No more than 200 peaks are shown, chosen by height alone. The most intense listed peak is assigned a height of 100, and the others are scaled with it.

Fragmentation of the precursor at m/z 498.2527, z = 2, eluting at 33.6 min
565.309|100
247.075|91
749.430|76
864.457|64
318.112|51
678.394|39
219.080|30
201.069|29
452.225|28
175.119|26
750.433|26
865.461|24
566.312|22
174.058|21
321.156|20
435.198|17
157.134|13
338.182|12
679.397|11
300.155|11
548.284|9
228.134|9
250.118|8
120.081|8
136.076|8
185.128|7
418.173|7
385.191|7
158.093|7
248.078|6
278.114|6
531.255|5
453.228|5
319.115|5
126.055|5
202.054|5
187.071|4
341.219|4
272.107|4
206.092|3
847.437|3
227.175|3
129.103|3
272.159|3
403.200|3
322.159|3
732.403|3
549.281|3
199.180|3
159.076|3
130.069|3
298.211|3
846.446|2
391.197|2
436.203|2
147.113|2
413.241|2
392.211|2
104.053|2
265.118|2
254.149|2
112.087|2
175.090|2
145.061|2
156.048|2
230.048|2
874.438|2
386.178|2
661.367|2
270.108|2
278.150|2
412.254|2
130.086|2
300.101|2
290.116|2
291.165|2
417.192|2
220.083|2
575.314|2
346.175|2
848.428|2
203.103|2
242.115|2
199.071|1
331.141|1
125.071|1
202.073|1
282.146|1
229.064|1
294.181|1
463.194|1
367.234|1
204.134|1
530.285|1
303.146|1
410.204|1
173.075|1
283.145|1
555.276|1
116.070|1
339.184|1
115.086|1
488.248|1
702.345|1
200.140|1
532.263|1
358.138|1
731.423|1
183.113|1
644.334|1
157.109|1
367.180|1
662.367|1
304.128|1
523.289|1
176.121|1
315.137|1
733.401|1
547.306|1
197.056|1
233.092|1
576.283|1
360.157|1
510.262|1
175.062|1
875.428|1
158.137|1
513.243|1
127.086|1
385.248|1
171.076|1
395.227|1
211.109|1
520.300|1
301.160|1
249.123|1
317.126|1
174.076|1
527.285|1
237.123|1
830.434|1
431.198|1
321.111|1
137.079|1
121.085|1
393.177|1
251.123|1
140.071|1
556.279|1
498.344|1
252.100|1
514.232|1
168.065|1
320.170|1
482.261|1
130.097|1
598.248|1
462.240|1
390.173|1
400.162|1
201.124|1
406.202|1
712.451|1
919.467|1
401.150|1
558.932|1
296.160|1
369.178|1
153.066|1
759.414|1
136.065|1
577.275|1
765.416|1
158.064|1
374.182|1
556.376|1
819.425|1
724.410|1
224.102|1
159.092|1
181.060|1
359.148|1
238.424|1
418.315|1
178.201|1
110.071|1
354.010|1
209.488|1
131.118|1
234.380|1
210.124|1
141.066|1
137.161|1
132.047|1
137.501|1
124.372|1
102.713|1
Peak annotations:
y1 +R: 175.119
y2 +Y: 338.182
y3 +N: 452.225
y4 +L: 565.309
y5 +I: 678.394
y6 +A: 749.430
y7 +D: 864.457
b2 +MD: 247.075
b3 +A: 318.112
b4 +I: 431.198
y1-H2O: 157.109
y1-NH3: 158.093
y2-H2O: 320.170
y2-NH3: 321.156
y3-NH3: 435.198
y4-NH3: 548.284
y5-NH3: 661.367
y6-NH3: 732.403
y7-H2O: 846.446
y7-NH3: 847.437
b2-H2O: 229.064
b3-H2O: 300.101
a2: 219.080
a3: 290.116
a4: 403.200
AI-CO internal: 157.134
DA-CO internal: 159.076
AI internal: 185.128
DA internal: 187.071
IL-CO internal: 199.180
LN-CO internal: 200.140
IL internal: 227.175
LN internal: 228.134
NY-CO internal: 250.118
NY internal: 278.114
AIL internal: 298.211
DAI internal: 300.155
ILN internal: 341.219
LNY internal: 391.197
AILN internal: 412.254
DAIL internal: 413.241
Imm-M: 104.053
Imm-R-NH3: 112.087
Imm-Y: 136.076
Imm-Y isotope: 137.079
AI-CO internal isotope: 158.137
y1 isotope: 176.121
a2 isotope: 220.083
b2 isotope: 248.078
NY-CO internal isotope: 251.123
DAI internal isotope: 301.160
b3 isotope: 319.115
y2-NH3 isotope: 322.159
y2 isotope: 339.184
y3-NH3 isotope: 436.203
y3 isotope: 453.228
y4 isotope: 566.312
y5-NH3 isotope: 662.367
y5 isotope: 679.397
y6-NH3 isotope: 733.401
y6 isotope: 750.433
y7 isotope: 865.461
Possible identities:
1) MDAILNYR, near certain
Mods: none; Elemental formula: C43H70N12O13S; Calculated monoisotopic mass: 994.4906 Da; Mass error: +0.2 ppm; Cleavages seen: 7 of 7; Measured neutral mass: 994.491 Da

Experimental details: Sample details: run type: standard. Peptide fragmentation: HCD. The peptides are synthetic standards.